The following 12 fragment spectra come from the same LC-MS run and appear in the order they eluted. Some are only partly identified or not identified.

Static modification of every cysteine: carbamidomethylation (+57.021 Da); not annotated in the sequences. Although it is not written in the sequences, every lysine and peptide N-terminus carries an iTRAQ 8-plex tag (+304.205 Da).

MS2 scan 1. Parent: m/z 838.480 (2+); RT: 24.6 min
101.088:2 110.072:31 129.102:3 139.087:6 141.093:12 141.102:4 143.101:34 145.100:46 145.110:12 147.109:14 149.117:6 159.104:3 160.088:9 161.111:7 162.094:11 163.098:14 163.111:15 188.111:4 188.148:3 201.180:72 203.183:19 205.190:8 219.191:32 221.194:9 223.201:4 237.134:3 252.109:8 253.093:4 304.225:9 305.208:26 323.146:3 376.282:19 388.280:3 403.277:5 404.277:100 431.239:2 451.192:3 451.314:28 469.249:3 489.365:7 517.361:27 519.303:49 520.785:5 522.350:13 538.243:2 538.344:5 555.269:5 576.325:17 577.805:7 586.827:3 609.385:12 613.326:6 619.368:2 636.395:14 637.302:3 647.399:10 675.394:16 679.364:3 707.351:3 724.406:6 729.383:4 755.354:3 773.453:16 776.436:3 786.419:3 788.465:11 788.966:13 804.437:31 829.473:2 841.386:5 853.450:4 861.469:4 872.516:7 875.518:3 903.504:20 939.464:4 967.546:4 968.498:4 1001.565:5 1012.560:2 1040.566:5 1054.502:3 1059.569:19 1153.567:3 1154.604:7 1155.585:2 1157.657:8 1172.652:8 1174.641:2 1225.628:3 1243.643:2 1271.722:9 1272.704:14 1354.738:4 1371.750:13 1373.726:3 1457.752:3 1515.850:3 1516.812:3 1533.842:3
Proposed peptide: VDGVEVHNAK (prob. 0.99)
Chemical formula: C59[13C]14H122N20[15N]2O22; Bond coverage: 9 of 9; Residues the ladder does not order: none
Peaks accounted for: immonium H (110.07); tag ion (305.21); internal HNA (323.15); a1 (376.28); b1 (404.28); y1 (451.31); b2 (519.30); b7 2+ (520.79); y2 (522.35); b3 (576.33); b8 2+ (577.81); b9 2+ (613.33); y3-NH3 (619.37); y3 (636.40); a4 (647.40); b4 (675.39); y4 (773.45); a5 (776.44); b5-H2O (786.42); b5 (804.44); p-H2O 2+ (829.47); y5 (872.52); b6 (903.50); y6 (1001.57); a7 (1012.56); b7 (1040.57); b8 (1154.60); y8 (1157.66); b9 (1225.63)

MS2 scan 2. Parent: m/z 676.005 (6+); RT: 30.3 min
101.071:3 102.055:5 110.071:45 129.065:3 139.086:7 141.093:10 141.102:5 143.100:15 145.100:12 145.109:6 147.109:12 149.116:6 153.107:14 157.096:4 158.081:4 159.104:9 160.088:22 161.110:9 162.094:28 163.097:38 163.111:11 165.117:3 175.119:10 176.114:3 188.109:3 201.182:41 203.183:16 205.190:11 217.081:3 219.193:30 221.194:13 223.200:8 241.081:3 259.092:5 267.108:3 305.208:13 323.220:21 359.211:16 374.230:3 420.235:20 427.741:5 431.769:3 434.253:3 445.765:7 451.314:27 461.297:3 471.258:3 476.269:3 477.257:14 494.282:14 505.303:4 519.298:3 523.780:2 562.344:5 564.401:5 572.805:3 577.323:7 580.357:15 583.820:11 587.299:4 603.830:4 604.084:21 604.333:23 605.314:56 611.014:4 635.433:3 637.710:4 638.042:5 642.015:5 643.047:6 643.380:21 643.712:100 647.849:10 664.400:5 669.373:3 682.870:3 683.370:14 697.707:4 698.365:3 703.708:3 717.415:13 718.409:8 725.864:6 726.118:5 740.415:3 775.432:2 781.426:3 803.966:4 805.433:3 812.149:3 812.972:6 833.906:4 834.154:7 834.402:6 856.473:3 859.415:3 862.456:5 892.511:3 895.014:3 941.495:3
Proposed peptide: N(+0.98)GQISSEEPKQEEEREQGSDEISHHEK via the M+1 peak (prob. 0.90)
Chemical formula: C147[13C]21H269N48[15N]3O64; Bond coverage: 10 of 26; Species: Homo sapiens; Residues the ladder does not order: S6-I22
Peaks accounted for: immonium Q (101.07); immonium E (102.06); immonium H (110.07); tag ion (305.21); y3 2+ (359.21); b1 (420.24); y4 2+ (427.74); y1 (451.31); y5 2+ (471.26); b2 (477.26); y2-H2O (562.34); a3 (577.32); y2 (580.36); b3-H2O (587.30); b3 (605.31); y3 (717.42); b4 (718.41); b5 (805.43); y5 (941.50)

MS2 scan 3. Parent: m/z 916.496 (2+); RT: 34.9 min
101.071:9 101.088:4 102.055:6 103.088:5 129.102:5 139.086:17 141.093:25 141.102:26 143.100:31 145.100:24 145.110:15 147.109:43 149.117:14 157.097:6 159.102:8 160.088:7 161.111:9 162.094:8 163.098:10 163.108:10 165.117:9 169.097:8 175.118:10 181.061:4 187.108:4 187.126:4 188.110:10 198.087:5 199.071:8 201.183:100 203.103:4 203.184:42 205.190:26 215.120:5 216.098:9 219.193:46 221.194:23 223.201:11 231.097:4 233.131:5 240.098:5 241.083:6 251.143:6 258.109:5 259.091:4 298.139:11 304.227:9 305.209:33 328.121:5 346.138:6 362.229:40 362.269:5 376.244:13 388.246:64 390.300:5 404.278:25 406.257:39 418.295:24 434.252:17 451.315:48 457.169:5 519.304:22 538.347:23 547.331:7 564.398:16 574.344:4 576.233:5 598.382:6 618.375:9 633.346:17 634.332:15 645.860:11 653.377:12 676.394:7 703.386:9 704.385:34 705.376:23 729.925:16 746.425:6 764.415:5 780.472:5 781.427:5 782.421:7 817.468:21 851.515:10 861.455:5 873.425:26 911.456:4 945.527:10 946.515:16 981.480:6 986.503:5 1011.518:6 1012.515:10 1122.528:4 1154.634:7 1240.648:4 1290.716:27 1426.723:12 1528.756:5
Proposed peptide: TPAQ(+0.98)YDASELK (prob. 0.85)
Chemical formula: C67[13C]14H130N18[15N]2O27; Bond coverage: 7 of 10; Residues the ladder does not order: P2-A3, Y5-D6, S8-E9
Peaks accounted for: immonium E (102.06); tag ion (305.21); b1 (406.26); y1 (451.32); y2 (564.40); b3 (574.34); b4 (703.39); y4 (780.47); y5 (851.52); b6 (981.48); b8-NH3 (1122.53); y10 (1426.72)

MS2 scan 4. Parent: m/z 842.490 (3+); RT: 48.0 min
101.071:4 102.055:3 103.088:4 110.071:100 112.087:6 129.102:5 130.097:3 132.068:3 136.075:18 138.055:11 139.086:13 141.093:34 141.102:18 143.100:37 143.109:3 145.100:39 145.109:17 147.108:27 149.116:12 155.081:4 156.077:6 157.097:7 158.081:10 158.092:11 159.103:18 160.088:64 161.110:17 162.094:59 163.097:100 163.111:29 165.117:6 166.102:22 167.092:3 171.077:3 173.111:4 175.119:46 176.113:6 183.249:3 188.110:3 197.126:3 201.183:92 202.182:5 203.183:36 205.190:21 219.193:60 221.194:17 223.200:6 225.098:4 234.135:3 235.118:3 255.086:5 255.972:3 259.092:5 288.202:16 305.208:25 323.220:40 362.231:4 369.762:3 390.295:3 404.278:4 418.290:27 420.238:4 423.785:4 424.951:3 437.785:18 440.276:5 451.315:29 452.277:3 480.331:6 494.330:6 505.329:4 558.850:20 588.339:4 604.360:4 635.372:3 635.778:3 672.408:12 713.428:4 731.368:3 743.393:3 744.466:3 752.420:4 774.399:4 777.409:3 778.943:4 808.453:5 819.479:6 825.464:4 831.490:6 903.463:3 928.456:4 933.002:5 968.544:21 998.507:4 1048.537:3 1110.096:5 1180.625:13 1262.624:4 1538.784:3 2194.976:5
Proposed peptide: KHLEINPDHSIIETLR via the M+2 peak (prob. 0.99)
Chemical formula: C98[13C]14H187N31[15N]2O32; Bond coverage: 9 of 15; Species: Homo sapiens; Residues the ladder does not order: K1-H2, I5-N6, P7-D8, I11-T14
Peaks accounted for: immonium E (102.06); immonium H (110.07); immonium R-NH3 (112.09); y1-NH3 (158.09); y1 (175.12); y2 (288.20); b2 2+ (437.79); b3 2+ (494.33); b4 2+ (558.85); b6 2+ (672.41); y6 (744.47); y7 (831.49); y8 (968.54); y10 (1180.63)

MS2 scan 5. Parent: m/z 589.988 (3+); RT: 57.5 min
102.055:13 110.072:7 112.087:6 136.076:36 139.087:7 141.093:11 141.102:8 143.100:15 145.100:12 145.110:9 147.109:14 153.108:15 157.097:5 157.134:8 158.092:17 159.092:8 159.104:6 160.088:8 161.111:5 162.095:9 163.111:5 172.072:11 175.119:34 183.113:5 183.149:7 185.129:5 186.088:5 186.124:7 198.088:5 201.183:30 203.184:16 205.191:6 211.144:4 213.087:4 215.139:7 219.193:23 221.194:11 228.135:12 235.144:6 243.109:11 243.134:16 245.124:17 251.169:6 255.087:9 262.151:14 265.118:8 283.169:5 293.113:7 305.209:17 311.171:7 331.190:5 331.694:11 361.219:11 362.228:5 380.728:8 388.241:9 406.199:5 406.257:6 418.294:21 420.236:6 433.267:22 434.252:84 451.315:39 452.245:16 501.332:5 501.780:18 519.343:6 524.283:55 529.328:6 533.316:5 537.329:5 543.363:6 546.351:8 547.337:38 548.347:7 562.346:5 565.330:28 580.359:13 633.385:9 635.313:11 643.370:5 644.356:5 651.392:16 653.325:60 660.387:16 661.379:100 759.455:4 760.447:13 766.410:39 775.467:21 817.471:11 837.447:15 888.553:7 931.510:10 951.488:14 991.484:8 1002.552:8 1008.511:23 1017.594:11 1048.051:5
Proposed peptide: Q(+0.98)INVGNALEYVSR (prob. 0.95)
Chemical formula: C70[13C]7H126N21[15N]O25; Bond coverage: 12 of 12; Species: Homo sapiens; Residues the ladder does not order: none
Peaks accounted for: immonium E (102.06); immonium R-NH3 (112.09); immonium Y (136.08); internal VG (157.10); internal AL-CO (157.13); y1-NH3 (158.09); internal GN (172.07); y1 (175.12); internal AL (185.13); internal NA (186.09); internal LE-CO (215.14); internal IN (228.14); internal GNA (243.11); internal LE (243.13); y2-NH3 (245.12); y2 (262.15); internal EY-CO (265.12); internal EY (293.11); y3 (361.22); internal LEY (406.20); a1 (406.26); b1 (434.25); a2 (519.34); y4 (524.28); b2-H2O (529.33); b2 (547.34); a3 (633.39); y5-H2O (635.31); b3-H2O (643.37); b3-NH3 (644.36); y5 (653.33); b3 (661.38); b4 (760.45); y6 (766.41); b5 (817.47); y7 (837.45); b6 (931.51); y8 (951.49); y9-NH3 (991.48); b7 (1002.55); y9 (1008.51)

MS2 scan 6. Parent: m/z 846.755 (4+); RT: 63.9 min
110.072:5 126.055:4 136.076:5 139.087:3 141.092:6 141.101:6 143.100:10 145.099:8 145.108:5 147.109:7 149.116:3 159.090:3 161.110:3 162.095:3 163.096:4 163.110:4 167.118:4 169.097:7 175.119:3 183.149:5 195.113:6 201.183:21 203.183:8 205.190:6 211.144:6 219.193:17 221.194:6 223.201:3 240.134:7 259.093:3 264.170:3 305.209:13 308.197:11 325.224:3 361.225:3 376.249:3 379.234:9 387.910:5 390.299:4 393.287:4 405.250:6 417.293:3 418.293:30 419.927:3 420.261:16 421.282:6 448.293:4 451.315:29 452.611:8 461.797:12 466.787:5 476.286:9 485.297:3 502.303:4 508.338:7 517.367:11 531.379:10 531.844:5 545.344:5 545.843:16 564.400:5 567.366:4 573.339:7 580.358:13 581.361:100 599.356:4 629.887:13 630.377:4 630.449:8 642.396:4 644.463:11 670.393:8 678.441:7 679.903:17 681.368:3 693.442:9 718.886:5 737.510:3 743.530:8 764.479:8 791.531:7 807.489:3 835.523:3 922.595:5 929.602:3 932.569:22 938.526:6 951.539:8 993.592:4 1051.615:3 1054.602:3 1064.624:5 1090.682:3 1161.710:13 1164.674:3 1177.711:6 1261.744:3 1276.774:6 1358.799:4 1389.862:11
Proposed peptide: KGGAPAAPPPPPPPLAPPLIMENLK via the M+1 peak (prob. 0.99)
Chemical formula: C137[13C]21H260N37[15N]3O38S; Bond coverage: 13 of 24; Species: Homo sapiens; Residues the ladder does not order: G2-A4, P5-A6, P9-A16, P18-L19
Peaks accounted for: internal APA (240.13); tag ion (305.21); internal PPL (308.20); internal PPLA (379.23); internal PPPL (405.25); internal PPLI (421.28); y1 (451.32); b4 2+ (461.80); internal PPPLA (476.29); internal PPPPL (502.30); b6 2+ (545.84); y2 (564.40); internal PPPPLA (573.34); b7 2+ (581.36); internal PPPPPL (599.36); b8 2+ (629.89); y3 (678.44); y9 2+ (679.90); b1 (737.51); y4 (807.49); b4 (922.60); y5 (938.53); y6 (1051.62); y17-NH3 2+ (1054.60); b6 (1090.68); b7 (1161.71); y8 (1261.74); y9 (1358.80)

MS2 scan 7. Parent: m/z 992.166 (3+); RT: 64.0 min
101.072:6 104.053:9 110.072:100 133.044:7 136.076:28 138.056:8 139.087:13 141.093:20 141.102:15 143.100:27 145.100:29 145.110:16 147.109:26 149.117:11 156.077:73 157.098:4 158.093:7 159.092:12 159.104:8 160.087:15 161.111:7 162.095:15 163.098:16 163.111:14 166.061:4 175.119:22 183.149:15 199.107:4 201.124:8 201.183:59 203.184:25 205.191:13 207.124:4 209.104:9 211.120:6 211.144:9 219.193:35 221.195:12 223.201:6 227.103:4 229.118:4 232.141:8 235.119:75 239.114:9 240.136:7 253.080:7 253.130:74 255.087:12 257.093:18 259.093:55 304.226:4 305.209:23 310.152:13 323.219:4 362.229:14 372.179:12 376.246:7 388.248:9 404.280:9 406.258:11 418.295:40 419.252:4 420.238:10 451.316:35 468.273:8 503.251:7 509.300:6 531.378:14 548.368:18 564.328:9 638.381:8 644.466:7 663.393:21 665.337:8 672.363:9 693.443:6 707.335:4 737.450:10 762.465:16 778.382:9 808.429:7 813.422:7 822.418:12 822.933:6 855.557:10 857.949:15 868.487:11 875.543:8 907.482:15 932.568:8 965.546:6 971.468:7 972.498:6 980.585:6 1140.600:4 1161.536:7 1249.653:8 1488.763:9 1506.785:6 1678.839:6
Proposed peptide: TTGVVLDSGDGVTHAVPIYEGFAMPH (prob. 0.90)
Chemical formula: C126[13C]7H204N33[15N]O41S; Bond coverage: 12 of 25; Residues the ladder does not order: T2-G3, D7-D10, G11-T13, P17-M24
Peaks accounted for: immonium M (104.05); immonium H (110.07); immonium Y (136.08); y1 (156.08); y2-H2O (235.12); y2 (253.13); internal THA (310.15); b1 (406.26); internal PIYE (503.25); b3 (564.33); b4 (663.39); internal PIYEGF (707.34); b5 (762.47); b14-H2O 2+ (813.42); b14 2+ (822.42); b15 2+ (857.95); b6 (875.54); b16 2+ (907.48); y10 (1161.54); b10 (1249.65); b13-H2O (1488.76); b13 (1506.79)

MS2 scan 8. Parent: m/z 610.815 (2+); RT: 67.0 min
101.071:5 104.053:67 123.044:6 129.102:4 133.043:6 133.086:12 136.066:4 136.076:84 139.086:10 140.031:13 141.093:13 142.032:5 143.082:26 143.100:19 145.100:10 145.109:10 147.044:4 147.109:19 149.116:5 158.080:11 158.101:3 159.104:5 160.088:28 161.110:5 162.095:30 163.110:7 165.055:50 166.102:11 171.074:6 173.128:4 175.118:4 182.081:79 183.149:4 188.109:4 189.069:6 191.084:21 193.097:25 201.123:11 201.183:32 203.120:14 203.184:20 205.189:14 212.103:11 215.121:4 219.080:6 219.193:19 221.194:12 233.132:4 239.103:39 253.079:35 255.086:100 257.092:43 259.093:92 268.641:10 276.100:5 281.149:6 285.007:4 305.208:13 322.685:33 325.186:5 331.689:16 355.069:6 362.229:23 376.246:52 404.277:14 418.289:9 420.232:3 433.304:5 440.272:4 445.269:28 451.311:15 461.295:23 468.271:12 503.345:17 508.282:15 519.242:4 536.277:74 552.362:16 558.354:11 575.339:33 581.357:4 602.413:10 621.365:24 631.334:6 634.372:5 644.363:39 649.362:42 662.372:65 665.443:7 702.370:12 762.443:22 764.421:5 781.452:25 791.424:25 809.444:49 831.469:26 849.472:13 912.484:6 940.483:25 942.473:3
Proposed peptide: GVNSFMVY (prob. 0.99)
Chemical formula: C49[13C]7H85N12[15N]O15S; Bond coverage: 7 of 7; Species: Homo sapiens; Residues the ladder does not order: none
Peaks accounted for: immonium M (104.05); immonium Y (136.08); y1 (182.08); y2 (281.15); tag ion (305.21); b1 (362.23); a2 (433.30); b2 (461.30); b3 (575.34); b4-H2O (644.36); b4 (662.37); a5 (781.45); b5-H2O (791.42); b5 (809.44); a6 (912.48); b6 (940.48)

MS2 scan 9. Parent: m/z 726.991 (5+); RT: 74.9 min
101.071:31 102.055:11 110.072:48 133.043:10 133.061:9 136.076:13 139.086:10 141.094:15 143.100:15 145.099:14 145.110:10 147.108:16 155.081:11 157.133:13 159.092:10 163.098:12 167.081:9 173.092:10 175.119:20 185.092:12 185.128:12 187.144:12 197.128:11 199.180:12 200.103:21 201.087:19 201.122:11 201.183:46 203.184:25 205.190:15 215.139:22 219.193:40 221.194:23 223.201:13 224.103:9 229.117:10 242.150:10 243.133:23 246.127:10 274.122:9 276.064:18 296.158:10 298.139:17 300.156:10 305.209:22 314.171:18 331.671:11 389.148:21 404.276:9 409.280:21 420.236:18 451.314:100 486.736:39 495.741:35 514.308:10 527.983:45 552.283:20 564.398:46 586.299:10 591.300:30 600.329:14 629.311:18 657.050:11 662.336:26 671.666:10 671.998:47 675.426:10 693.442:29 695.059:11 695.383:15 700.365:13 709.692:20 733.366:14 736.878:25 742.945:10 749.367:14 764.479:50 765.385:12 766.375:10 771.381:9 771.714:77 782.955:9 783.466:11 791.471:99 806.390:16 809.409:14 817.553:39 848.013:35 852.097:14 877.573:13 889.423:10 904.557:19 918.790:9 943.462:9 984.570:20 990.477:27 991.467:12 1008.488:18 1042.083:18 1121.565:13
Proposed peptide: DGNASGTTLLEALDCILPPTRPTDKPLR via the M+1 peak (prob. 0.40)
Peaks accounted for: immonium E (102.06); immonium C(cam) (133.04); y1 (175.12); internal PPT (296.16); internal ALD (300.16); tag ion (305.21); internal LEA (314.17); internal LDC (389.15); y4 2+ (409.28); b1 (420.24); y11 3+ (527.98); b3 (591.30); b4 (662.34); y15 3+ (695.06); y10 2+ (742.95); b5 (749.37); y11-NH3 2+ (782.96); y11 2+ (791.47); b6 (806.39); y4 (817.55); y12 2+ (848.01); b7-H2O (889.42); y13 2+ (904.56); y14 2+ (984.57); b8-H2O (990.48); b8-NH3 (991.47); b8 (1008.49); y15 2+ (1042.08); b9 (1121.57)

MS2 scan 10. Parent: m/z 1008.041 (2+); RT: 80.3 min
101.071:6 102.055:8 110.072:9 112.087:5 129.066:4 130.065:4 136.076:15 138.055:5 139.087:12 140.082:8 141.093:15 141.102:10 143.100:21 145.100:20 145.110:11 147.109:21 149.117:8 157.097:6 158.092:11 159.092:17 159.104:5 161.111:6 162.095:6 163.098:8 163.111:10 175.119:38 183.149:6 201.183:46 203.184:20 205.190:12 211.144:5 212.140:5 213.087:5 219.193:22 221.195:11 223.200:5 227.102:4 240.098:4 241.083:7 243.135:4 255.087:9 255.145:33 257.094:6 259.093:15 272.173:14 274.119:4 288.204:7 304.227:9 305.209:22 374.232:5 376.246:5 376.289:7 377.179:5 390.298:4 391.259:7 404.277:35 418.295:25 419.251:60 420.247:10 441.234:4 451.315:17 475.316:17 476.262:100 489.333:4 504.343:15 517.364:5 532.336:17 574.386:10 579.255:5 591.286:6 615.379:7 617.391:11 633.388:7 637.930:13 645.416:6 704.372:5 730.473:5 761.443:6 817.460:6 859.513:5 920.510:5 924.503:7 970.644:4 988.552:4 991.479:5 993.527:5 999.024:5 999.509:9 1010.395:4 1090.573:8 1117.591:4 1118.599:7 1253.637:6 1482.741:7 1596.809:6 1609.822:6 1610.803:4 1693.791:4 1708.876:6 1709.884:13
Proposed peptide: NLTQYSWLLDGFPR via the M+1 peak (prob. 0.99)
Chemical formula: C87[13C]7H140N23[15N]O25; Bond coverage: 11 of 13; Species: Homo sapiens; Residues the ladder does not order: S6-W7, G11-F12
Peaks accounted for: immonium Q (101.07); immonium R-NH3 (112.09); immonium Y (136.08); y1-NH3 (158.09); immonium W (159.09); y1 (175.12); y2-NH3 (255.15); y2 (272.17); a1 (391.26); b1 (419.25); y4 (476.26); a2 (504.34); b2 (532.34); y5 (591.29); b3-H2O (615.38); b3 (633.39); y6 (704.37); b4 (761.44); y7 (817.46); b5 (924.50); b6-H2O (993.53); p-NH3 2+ (999.02); y9 (1090.57); y10 (1253.64); y12 (1482.74)

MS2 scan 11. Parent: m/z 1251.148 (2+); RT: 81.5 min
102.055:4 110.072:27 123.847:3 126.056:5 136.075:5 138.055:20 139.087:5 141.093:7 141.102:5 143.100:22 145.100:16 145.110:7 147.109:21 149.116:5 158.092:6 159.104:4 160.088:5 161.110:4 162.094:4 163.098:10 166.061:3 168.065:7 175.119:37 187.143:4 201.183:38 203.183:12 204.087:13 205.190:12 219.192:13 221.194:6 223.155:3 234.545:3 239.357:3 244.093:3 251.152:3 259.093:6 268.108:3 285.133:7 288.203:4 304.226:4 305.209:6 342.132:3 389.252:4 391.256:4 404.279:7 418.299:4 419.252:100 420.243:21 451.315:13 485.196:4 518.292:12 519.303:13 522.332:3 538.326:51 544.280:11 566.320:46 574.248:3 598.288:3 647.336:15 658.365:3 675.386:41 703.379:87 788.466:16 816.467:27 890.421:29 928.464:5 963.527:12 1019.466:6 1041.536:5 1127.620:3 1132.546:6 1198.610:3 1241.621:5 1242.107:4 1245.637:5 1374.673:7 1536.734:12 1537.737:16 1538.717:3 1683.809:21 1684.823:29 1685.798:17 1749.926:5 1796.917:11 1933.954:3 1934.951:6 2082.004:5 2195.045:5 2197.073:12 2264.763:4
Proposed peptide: NFHIFYQLLEGGEEETLR via the M+2 peak (prob. 0.55) / NFHIFYQ(+0.98)LLEGGEEETLR via the M+1 peak (prob. 0.40)
Species: Homo sapiens
Peaks accounted for (first sequence): immonium E (102.06); immonium H (110.07); immonium Y (136.08); y1-NH3 (158.09); y1 (175.12); internal HI-CO (223.16); internal EGG (244.09); internal HI (251.15); internal EE (259.09); internal FH (285.13); y2 (288.20); y3 (389.25); a1 (391.26); b1 (419.25); y4 (518.29); a2 (538.33); b2 (566.32); y5 (647.34); a3 (675.39); b3 (703.38); a4 (788.47); b4 (816.47); y8 (890.42); b5 (963.53); y9 (1019.47); y10 (1132.55); p-NH3 2+ (1241.62); y11 (1245.64); y13 (1536.73); y13 13C (1537.74); y14 (1683.81); y14 13C (1684.82); y15 (1796.92); y16 (1933.95); y16 13C (1934.95); b16-NH3 (2195.05)

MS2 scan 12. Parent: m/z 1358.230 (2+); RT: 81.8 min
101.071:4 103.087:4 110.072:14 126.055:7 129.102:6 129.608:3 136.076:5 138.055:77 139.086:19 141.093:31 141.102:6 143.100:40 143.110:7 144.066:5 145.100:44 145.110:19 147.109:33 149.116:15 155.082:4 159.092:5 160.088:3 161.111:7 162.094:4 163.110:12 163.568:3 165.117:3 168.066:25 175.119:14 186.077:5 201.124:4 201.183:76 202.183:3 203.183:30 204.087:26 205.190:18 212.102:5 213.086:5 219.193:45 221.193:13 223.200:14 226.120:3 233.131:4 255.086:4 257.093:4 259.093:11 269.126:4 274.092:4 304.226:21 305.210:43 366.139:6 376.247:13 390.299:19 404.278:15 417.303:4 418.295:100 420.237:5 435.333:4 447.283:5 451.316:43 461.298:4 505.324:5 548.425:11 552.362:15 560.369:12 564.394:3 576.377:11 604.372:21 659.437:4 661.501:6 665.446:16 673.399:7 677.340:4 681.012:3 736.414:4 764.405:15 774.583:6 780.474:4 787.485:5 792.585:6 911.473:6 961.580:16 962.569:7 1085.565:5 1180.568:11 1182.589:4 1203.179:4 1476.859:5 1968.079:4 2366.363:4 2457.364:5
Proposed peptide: IWCFGPDGTGPNILTDITK via the M+2 peak (prob. 0.99)
Chemical formula: C109[13C]14H193N29[15N]2O35S; Bond coverage: 10 of 18; Species: Homo sapiens; Residues the ladder does not order: G5-D7, T9-T15
Peaks accounted for: immonium W (159.09); tag ion (305.21); a1 (390.30); b1 (418.30); y1 (451.32); y2 (552.36); a2 (576.38); b2 (604.37); y3 (665.45); a3 (736.41); b3 (764.41); y4 (780.47); b4 (911.47); b7 (1180.57); y11 (1476.86)

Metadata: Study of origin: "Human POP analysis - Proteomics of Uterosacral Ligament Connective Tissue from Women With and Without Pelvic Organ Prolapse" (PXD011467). Species: Homo sapiens. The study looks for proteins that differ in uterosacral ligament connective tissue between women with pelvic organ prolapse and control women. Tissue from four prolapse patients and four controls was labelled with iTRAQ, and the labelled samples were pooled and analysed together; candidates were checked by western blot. Sample details: material: uterosacral ligament connective tissue. Digestion: trypsin. Spectra were acquired on Q Exactive.